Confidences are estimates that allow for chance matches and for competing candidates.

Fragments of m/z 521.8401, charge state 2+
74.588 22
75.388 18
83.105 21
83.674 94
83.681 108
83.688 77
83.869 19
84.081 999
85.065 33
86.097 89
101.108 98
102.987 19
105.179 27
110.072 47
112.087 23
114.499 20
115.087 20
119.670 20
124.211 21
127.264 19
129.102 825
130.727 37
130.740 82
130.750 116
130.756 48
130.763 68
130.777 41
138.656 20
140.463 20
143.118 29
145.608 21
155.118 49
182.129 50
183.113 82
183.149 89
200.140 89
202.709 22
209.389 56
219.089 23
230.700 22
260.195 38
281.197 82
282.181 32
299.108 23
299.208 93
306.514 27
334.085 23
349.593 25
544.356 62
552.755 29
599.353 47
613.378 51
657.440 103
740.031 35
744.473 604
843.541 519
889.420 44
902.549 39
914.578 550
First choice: KAVSLQRKL, confident
Theoretical neutral mass: 1041.6659 Da
Mass error: -0.2 ppm
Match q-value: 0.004
Species: Homo sapiens
Ions assigned: 84.081 = imm K-NH3; 86.097 = imm L/I; 101.108 = a(1); 112.087 = imm R-NH3; 182.129 = b(2)-H2O; 183.113 = b(2)-NH3; 200.140 = b(2); 260.195 = y(2); 281.197 = b(3)-H2O; 282.181 = b(3)-NH3; 299.208 = b(3); 544.356 = y(4); 657.440 = y(5); 744.473 = y(6); 843.541 = y(7); 914.578 = y(8)

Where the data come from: The sample was prepared from Homo sapiens. The sample: material: leukemic blasts; clinical group: acute myeloid leukemia; extract: MHC class I peptides. Digestion enzyme: none used. What were the spectra measured on? Q Exactive HF.